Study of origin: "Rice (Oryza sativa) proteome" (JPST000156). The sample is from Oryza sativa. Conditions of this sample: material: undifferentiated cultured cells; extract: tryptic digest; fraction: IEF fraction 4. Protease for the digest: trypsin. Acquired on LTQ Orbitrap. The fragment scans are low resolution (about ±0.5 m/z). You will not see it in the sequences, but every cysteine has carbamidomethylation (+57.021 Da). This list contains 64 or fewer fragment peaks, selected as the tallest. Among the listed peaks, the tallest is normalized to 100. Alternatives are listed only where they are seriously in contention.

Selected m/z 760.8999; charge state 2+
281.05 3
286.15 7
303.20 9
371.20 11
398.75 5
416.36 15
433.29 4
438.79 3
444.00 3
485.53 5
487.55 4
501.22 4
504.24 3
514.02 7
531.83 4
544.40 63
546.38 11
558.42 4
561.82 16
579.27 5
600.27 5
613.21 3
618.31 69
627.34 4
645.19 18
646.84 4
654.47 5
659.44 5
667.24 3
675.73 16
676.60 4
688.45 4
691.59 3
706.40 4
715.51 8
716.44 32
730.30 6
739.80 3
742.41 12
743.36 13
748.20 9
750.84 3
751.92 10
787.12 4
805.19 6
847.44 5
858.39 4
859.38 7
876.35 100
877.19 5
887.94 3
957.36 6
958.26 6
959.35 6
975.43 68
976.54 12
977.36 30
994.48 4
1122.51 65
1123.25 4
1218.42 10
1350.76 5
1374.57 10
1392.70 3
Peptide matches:
* GLDIFVCGDQIRK | 99%
Formula: C66H109N19O20S; Calculated monoisotopic mass: 1519.7817 Da; Error: +2.3 ppm; Bond coverage: 11 of 12; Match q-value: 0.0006; Precursor neutral mass: 1519.785 Da; Order not fixed by the main ion series: G1-L2
Peak identities:
* 303.20 = y2+
* 371.20 = a4+
* 416.36 = y3+
* 438.79 = y7++
* 544.40 = y4+
* 546.38 = b5+
* 561.82 = y9++
* 618.31 = y10++
* 627.34 = b6-H2O+
* 645.19 = b6+
* 659.44 = y5+
* 675.73 = y11++
* 716.44 = y6+
* 751.92 = precursor-H2O++
* 805.19 = b7+
* 858.39 = y7-H2O+
* 859.38 = y7-NH3+
* 876.35 = y7+
* 877.19 = y7+ M+1
* 957.36 = y8-H2O+
* 959.35 = b9-H2O+
* 975.43 = y8+
* 976.54 = y8+ M+1
* 977.36 = b9+
* 1122.51 = y9+
* 1218.42 = b11+
* 1350.76 = y11+
* 1374.57 = b12+